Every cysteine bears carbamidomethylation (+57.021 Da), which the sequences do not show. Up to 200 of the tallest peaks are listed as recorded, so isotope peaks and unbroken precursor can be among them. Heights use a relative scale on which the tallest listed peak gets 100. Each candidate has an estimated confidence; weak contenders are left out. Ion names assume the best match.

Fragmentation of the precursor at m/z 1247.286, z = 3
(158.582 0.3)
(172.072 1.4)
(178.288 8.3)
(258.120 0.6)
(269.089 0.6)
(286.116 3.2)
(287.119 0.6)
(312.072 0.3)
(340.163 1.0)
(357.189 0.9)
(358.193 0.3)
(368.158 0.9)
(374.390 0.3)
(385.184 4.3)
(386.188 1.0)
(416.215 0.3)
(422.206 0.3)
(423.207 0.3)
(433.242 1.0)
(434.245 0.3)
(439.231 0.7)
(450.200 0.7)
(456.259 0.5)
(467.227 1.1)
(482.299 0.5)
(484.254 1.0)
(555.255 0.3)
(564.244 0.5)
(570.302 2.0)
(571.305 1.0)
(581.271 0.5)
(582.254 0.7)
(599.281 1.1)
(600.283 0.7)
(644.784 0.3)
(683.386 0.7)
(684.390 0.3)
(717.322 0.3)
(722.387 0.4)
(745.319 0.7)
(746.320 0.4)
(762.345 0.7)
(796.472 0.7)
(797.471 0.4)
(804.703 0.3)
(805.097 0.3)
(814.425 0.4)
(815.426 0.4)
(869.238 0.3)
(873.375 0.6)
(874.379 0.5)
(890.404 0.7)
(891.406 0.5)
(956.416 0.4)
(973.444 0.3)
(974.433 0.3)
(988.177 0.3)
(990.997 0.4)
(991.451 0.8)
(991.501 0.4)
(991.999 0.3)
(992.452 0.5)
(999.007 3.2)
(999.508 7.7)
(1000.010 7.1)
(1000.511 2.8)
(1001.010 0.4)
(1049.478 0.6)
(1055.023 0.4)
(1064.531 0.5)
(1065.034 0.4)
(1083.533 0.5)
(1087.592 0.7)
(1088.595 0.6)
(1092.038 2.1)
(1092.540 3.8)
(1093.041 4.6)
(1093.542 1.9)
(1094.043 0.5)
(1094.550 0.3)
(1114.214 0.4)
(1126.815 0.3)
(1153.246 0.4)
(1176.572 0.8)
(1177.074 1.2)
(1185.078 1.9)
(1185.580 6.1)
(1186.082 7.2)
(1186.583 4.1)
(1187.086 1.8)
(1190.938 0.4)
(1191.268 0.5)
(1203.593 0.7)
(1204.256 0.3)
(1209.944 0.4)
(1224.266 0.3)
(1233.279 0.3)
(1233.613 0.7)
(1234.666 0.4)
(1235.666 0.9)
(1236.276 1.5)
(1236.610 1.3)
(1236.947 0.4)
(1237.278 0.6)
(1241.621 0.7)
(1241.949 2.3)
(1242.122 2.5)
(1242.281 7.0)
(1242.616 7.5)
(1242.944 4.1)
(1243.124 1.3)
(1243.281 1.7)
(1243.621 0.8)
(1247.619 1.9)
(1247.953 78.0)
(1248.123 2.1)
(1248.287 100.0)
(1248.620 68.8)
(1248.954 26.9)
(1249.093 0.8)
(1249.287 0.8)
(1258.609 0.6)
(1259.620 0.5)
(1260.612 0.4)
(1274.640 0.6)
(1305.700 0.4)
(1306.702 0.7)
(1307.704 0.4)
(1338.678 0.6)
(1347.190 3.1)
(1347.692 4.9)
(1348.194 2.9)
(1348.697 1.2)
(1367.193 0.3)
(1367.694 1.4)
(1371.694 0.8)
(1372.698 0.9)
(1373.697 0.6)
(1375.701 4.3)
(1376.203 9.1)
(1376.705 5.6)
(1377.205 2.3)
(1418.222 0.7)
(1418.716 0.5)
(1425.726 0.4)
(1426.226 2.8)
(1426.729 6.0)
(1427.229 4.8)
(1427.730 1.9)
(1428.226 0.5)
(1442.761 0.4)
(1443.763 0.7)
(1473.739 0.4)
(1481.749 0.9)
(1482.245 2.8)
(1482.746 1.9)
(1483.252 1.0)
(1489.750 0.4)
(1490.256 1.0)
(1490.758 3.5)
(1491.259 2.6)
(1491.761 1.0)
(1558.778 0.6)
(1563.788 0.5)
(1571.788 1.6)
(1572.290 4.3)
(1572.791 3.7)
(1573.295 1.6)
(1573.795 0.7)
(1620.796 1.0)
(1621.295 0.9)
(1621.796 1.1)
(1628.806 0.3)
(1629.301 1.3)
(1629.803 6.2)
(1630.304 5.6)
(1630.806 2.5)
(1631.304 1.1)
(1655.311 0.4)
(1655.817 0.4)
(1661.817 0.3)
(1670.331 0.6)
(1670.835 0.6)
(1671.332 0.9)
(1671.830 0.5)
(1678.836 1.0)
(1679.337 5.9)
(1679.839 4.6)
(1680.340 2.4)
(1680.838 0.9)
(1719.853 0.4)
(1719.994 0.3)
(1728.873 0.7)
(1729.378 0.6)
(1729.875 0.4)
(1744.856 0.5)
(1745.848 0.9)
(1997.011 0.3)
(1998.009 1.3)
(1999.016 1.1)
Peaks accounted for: 433.242 y4; 570.302 y5 +H; 683.386 y6 +I; 796.472 y7 +L; 1087.592 y9 +YQ; 1234.666 y10 +F; 1305.700 y11 +A; 1442.761 y12 +H; 814.425 y14^2 +GQ; 1997.011 y18; 999.007 y18^2; 1092.038 y20^2 +GE; 1185.078 y21^2 +W; 1241.621 y22^2 +I; 1425.726 y26^2; 1489.750 y27^2 +Q; 1628.806 y29^2 +DY; 172.072 b2 +NG; 286.116 b3 +N; 385.184 b4 +V; 484.254 b5 +V; 599.281 b6 +D; 762.345 b7 +Y; 890.404 b8 +Q; 991.451 b9 +T; 1258.609 b12 +GPI; 1371.694 b13 +I; 416.215 y4-NH3; 1055.023 y19-NH3^2; 1083.533 y20-NH3^2; 1176.572 y21-NH3^2; 269.089 b3-NH3; 368.158 b4-NH3; 467.227 b5-NH3; 581.271 b6-H2O; 582.254 b6-NH3; 745.319 b7-NH3; 873.375 b8-NH3; 973.444 b9-H2O; 974.433 b9-NH3; 258.120 a3; 357.189 a4; 456.259 a5; 450.200 int YQTG; 555.255 int PGTNGQ; 287.119 b3 M+1; 358.193 a4 M+1; 386.188 b4 M+1; 434.245 y4 M+1; 571.305 y5 M+1; 600.283 b6 M+1; 684.390 y6 M+1; 746.320 b7-NH3 M+1; 797.471 y7 M+1; 874.379 b8-NH3 M+1; 891.406 b8 M+1; 992.452 b9 M+1; 1088.595 y9 M+1; 1092.540 y20^2 M+1; 1093.041 y20^2 M+2; 1093.542 y20^2 M+3; 1177.074 y21-NH3^2 M+1; 1259.620 b12 M+1; 1260.612 b12 M+2; 1372.698 b13 M+1; 1373.697 b13 M+2; 1490.256 y27^2 M+1
Peptide candidates:
  NGNVVDYQTGPIIWGEPGTNGQHAFYQLIHQGTK 99%
Modified residues: none; Formula: C168H247N47O51; Theoretical neutral mass: 3738.8179 Da; Share of listed intensity explained: 11%; Cleavages seen: 21 of 33; Protein's organism: Escherichia coli; Residues whose order the peaks leave open: N1-G2, G10-I12, G15-E16, P17-N20, G21-Q22, Y26-Q27, Q31-K34

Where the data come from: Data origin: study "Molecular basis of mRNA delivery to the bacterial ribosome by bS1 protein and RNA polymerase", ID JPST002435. Organism: Escherichia coli. Digestion of the proteins employed trypsin. Precursors were fragmented using HCD; instrument: Orbitrap Fusion Lumos.